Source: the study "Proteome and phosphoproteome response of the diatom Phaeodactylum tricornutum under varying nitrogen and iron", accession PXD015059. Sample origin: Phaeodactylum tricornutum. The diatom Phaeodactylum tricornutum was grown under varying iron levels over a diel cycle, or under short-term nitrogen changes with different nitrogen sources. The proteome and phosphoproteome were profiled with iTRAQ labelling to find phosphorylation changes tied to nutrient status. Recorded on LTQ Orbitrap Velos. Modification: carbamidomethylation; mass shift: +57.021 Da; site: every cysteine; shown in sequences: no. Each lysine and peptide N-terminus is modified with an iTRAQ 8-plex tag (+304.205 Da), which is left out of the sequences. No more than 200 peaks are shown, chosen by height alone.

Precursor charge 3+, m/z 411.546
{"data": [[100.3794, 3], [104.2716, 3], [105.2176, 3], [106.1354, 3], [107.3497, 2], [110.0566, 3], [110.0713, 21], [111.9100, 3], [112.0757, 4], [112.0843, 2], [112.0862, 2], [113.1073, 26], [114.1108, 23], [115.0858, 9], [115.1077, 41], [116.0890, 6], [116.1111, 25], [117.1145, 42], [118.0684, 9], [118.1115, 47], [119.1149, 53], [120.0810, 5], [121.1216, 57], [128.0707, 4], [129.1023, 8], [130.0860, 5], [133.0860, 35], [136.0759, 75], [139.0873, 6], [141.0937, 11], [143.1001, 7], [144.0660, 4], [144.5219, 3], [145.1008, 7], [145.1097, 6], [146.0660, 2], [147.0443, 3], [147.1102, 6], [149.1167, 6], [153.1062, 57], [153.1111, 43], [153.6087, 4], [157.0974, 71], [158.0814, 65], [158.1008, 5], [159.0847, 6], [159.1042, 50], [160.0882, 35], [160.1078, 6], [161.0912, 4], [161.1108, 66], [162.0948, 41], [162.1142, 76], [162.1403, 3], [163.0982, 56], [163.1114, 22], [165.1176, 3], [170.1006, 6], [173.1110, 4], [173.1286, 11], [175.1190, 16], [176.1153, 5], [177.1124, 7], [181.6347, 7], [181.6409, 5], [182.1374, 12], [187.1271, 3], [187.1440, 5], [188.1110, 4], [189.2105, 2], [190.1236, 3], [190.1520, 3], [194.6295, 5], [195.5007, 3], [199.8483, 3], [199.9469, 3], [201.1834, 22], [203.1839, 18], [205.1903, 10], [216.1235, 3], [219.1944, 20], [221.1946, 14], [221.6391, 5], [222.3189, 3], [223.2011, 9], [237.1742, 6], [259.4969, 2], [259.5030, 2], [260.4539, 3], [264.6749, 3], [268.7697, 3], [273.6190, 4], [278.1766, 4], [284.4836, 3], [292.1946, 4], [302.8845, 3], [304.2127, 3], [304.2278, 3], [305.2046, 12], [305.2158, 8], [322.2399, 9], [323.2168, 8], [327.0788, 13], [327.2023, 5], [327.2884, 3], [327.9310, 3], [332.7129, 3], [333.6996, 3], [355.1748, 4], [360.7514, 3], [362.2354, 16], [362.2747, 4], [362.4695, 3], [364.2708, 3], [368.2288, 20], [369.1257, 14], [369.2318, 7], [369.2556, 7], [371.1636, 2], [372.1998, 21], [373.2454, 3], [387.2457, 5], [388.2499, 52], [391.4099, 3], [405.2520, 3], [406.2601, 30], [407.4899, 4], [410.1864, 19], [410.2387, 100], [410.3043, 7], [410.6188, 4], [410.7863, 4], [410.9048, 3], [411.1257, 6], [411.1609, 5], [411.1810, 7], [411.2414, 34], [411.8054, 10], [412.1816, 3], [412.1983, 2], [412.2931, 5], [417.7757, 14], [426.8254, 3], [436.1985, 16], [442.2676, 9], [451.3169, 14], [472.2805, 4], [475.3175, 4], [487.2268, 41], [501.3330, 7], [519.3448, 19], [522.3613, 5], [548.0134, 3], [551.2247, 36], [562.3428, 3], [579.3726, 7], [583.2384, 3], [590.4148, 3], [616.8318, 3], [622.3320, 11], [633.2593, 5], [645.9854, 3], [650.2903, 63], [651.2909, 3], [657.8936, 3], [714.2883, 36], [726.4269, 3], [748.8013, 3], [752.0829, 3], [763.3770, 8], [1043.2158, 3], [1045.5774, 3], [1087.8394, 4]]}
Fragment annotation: no assignments
Putative peptide: not identified